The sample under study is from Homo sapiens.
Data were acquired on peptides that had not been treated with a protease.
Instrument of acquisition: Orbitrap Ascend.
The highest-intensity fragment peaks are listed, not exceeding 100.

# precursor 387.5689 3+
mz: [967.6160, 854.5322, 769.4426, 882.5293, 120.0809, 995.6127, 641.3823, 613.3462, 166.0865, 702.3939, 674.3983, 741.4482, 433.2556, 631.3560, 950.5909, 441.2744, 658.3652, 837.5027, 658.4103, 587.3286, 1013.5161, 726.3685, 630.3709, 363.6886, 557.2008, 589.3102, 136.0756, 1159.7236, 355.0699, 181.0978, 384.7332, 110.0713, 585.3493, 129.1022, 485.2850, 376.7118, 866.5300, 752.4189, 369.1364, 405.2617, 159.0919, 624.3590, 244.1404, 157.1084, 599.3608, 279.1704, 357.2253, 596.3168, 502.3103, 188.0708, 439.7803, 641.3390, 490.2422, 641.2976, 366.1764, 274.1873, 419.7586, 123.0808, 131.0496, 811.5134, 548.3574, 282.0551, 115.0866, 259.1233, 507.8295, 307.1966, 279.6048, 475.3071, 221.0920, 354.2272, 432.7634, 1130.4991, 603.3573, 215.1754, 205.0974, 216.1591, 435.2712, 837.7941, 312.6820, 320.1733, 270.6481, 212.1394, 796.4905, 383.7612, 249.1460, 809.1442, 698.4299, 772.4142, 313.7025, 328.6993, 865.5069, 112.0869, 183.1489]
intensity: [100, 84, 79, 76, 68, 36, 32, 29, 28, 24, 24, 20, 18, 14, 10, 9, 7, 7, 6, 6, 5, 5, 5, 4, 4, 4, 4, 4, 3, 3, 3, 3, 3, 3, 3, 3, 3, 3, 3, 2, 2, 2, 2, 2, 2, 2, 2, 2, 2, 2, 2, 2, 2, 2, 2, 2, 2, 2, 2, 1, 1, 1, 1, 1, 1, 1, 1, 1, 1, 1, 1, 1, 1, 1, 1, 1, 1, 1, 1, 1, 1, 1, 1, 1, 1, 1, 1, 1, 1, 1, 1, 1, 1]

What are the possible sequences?
RSLQRQLLF [99%]

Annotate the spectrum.
immonium R-NH3	112.09
immonium F	120.08
y1	166.09
b2	244.14
y2	279.17
b5-NH3^2+	312.68
b3	357.23
b6-NH3^2+	376.71
b7-H2O^2+	432.76
b7-NH3^2+	433.26
b4	485.29
b5-NH3	624.36
b5	641.38
a6	741.45
b6-NH3	752.42
b6	769.44
a7	854.53
b7-NH3	865.51
b7	882.53
a8	967.62
b8	995.61

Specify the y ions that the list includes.
y1 and y2.

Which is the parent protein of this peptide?
Interleukin-17 receptor A (IL17RA, Q96F46), residues 837 to 845.